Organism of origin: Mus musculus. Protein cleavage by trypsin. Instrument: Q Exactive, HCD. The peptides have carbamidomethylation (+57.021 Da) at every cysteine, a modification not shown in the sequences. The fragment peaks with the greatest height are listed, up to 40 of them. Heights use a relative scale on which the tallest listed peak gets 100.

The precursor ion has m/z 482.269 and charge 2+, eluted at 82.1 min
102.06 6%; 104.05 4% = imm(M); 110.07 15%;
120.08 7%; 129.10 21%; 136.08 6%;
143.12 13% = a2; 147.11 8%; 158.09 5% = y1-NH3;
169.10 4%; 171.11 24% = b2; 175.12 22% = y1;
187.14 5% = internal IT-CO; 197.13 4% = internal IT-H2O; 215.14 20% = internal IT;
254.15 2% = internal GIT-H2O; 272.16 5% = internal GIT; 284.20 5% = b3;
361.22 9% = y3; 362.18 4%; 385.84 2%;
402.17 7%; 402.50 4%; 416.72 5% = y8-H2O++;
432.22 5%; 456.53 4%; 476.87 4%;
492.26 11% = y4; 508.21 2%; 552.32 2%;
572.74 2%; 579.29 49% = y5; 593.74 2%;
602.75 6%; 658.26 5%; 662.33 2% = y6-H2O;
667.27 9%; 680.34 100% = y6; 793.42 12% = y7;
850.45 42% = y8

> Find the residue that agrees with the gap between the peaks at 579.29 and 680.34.
The difference is 101.05, which corresponds to threonine (T), residue mass 101.05.

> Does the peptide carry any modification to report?
None to report.

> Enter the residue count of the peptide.
The peptide is 9 residues long.

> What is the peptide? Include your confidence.
- LGITSMSVR, 0.99

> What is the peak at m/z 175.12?
m/z 175.12 is due to y1, that is, the last residue (R), charge 1+.

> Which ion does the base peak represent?
m/z 680.34: y6, the last 6 residues (TSMSVR), charge 1+.

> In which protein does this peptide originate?
Protein HEG homolog 1 (Heg1, E9Q7X6), residues 339 to 347.

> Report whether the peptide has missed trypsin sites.
There are none.